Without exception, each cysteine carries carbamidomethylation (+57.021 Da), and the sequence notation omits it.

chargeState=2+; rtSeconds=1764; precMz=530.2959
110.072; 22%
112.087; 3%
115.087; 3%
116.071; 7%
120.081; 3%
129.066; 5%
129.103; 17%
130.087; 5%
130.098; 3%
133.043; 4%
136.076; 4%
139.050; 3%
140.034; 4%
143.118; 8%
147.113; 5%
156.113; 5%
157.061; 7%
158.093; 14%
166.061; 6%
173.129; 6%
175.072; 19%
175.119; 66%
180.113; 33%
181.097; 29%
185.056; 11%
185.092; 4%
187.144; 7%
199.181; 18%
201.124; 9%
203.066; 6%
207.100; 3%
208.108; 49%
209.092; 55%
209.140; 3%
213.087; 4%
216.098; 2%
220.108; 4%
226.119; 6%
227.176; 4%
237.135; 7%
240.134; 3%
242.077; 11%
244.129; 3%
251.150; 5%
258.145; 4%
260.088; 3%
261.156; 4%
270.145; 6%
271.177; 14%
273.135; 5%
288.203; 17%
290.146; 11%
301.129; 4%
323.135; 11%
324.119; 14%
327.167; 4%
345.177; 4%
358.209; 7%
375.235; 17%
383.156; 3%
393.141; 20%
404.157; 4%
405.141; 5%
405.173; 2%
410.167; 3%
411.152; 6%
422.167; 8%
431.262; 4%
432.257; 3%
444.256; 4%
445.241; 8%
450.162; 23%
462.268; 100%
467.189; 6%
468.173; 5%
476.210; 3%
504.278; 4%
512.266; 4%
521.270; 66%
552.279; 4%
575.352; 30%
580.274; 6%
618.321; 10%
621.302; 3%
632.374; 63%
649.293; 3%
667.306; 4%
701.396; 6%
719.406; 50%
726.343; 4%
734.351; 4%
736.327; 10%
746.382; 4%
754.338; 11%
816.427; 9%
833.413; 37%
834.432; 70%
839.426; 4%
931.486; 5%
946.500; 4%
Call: LLSQNSEIR [0.95]
PTMs: none | Precursor error: +4.9 ppm | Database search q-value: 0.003 | Source protein: Radial spoke head 14 homolog (Rsph14, Q9D3W1) | Organism: Mus musculus | Neutral mass: 1058.577 Da
Peaks accounted for: y1 at 175.119, y2 at 288.203, y4 at 504.278, y5 at 618.321, y6 at 746.382, y7 at 833.413, y8 at 946.500, b2 at 227.176, y1-NH3 at 158.093, y2-NH3 at 271.177, y4-NH3²⁺ at 244.129, a2 at 199.181, R-NH3 immonium at 112.087
Looks chimeric with: QPDSGISSIR, 2+, precursor 530.28. Ions: b2 at 226.119, y3 at 375.235, y4 at 462.268, y5 at 575.352, y6 at 632.374, y7 at 719.406, y8 at 834.432, y9 at 931.486

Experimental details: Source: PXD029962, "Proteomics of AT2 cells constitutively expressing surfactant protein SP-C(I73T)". The biological source of the sample is Mus musculus. The sample: strain: C57BL/6J; material: isolated lung alveolar type 2 cells; genotype: wild type (WT/CreERT). The proteins underwent trypsin digestion. Fragmentation was carried out by HCD, with Q Exactive HF as the instrument.